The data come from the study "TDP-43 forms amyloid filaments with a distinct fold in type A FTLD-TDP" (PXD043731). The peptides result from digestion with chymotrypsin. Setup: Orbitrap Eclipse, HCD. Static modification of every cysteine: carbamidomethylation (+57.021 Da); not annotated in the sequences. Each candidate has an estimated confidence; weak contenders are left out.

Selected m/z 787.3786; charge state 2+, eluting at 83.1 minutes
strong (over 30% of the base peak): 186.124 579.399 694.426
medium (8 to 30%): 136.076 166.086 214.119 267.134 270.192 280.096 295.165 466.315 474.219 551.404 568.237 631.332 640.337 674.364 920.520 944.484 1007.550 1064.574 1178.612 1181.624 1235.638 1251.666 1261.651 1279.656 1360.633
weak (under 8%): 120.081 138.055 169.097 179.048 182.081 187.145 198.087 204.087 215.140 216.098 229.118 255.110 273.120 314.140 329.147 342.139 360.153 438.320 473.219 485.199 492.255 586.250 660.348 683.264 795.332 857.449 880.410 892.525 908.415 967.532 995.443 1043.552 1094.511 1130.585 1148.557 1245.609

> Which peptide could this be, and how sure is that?
NVDDSVSGPHLSVTF (high, 99%)

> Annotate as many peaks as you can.
166.09,y1
267.13,y2
857.45,y8
944.48,y9
1043.55,y10
1130.59,y11
1245.61,y12
1360.63,y13
214.12,b2
329.15,b3
186.12,a2
120.08,imm. F

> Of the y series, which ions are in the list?
y1, y2, y8, y9, y10, y11, y12 and y13.